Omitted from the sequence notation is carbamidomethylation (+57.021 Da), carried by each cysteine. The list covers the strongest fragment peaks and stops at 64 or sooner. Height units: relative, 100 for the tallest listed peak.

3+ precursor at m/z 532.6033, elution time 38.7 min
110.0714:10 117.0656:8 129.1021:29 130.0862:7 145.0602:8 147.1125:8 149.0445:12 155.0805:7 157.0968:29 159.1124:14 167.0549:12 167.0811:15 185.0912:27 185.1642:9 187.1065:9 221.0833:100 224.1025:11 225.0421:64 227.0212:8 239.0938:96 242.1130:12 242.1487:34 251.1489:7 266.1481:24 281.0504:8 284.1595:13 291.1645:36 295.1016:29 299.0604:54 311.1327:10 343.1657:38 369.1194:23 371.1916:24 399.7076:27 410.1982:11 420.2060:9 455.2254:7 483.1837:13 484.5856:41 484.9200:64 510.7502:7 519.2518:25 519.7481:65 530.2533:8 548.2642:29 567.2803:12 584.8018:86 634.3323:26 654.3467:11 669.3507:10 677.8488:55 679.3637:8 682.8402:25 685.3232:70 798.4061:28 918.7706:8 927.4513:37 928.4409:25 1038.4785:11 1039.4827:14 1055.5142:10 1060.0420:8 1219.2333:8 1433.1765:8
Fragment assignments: immonium H 110.0714, a2+ 117.0656, y1-H2O+ 129.1021, y1-NH3+ 130.0862, b2+ 145.0602, y1+ 147.1125, internal GP 155.0805, internal PS-CO 157.0968, internal PS-H2O 167.0811, internal PS 185.0912, y2-NH3+ 187.1065, b3-H2O+ 224.1025, b3+ 242.1130, internal IQ 242.1487, internal IH 251.1489, internal PSV-H2O 266.1481, internal PSV 284.1595, y3+ 291.1645, b4-H2O+ 311.1327, y6++ 343.1657, internal IQE 371.1916, y7++ 399.7076, b5-H2O+ 410.1982, y4+ 420.2060, y8-H2O++ 455.2254, y13+++ 484.5856, y13+++ isotope 484.9200, y9-H2O++ 519.2518, y9-NH3++ 519.7481, y5-H2O+ 530.2533, y5+ 548.2642, y10++ 584.8018, y11++ 634.3323, internal PSVIQE 654.3467, b7+ 669.3507, y12++ 677.8488, y6+ 685.3232, b8+ 798.4061, y8+ 927.4513, y9-NH3+ 1038.4785, y9-NH3+ isotope 1039.4827, y9+ 1055.5142
First choice: SGPSVIQEIHQESGK, probability 0.99
Modifications: none
Molecular formula: C67H110N20O25
Monoisotopic mass: 1594.7951 Da
Precursor error: -4.4 ppm
Bonds covered: 12 of 14
From protein: Uncharacterized protein C10orf62 (C10orf62, Q5T681)
Residues: 101-115
Taxon: Homo sapiens
Neutral mass: 1594.788 Da

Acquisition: The sample was taken from Homo sapiens. Fragmentation technique: HCD.